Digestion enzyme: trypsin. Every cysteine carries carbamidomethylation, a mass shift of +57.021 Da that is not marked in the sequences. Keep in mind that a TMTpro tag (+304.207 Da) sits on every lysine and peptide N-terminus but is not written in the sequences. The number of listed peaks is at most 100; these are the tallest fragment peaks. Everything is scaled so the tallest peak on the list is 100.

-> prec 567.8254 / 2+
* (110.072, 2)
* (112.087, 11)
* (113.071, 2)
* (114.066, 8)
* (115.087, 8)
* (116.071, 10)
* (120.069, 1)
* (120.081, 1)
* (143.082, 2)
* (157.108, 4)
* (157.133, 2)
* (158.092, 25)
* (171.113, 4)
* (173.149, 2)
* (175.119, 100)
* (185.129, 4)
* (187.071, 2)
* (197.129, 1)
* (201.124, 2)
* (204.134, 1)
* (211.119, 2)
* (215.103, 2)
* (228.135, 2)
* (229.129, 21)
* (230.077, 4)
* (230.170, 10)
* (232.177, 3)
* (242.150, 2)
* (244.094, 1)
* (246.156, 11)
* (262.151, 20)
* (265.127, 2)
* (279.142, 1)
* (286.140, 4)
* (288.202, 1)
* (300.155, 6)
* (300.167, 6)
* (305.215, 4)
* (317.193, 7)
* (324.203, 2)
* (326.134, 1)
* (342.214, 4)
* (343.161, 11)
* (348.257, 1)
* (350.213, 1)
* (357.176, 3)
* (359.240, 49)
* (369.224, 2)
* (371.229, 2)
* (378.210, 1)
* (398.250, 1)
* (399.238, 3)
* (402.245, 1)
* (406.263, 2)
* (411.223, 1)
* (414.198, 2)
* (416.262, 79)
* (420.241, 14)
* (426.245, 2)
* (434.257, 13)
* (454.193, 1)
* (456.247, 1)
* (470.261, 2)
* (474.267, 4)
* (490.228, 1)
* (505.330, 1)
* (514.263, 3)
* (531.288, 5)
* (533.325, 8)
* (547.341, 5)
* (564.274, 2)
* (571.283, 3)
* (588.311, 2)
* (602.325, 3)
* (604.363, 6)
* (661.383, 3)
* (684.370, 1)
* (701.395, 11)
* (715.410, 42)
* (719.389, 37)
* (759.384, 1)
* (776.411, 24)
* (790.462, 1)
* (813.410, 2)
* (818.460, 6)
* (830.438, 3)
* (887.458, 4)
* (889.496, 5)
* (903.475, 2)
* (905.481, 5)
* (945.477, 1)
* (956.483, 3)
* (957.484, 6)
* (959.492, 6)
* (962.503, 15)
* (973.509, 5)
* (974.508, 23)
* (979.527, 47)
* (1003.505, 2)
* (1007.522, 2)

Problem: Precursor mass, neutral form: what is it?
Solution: With 1.00728 as the proton mass, (m/z − 1.00728) × 2 = 1133.636 Da.

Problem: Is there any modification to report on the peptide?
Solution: No modifications to list.

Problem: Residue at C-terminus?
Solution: Arginine (R).

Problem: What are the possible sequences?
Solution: DLADVAAR (prob. 99%)

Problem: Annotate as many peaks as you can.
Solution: 112.087 imm. R-17; 115.087 internal-AA-28; 143.082 internal-AA; 157.108 y1-18; 157.133 internal-LA-28; 158.092 y1-17; 171.113 internal-VA; 175.119 y1; 185.129 internal-LA; 187.071 internal-AD; 215.103 internal-DV; 229.129 y2-17; 242.150 internal-VAA; 246.156 y2; 286.140 internal-ADV; 300.155 internal-LAD; 300.167 y3-17; 305.215 whole tag; 317.193 y3; 357.176 internal-ADVA; 398.250 y4-18; 399.238 y4-17; 416.262 y4; 420.241 b1; 505.330 a2; 514.263 y5-17; 531.288 y5; 533.325 b2; 602.325 y6; 604.363 b3; 715.410 y7; 719.389 b4; 790.462 a5; 818.460 b5; 889.496 b6

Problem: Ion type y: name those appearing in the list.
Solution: y1, y2, y3, y4, y5, y6 and y7.

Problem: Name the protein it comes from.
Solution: Methylthioribose-1-phosphate isomerase (MRI1, Q9BV20), residues 102 to 109.

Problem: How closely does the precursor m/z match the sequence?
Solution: The error is -0.2 ppm, given a calculated m/z of 567.8255.

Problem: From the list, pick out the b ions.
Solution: b1, b2, b3, b4, b5 and b6.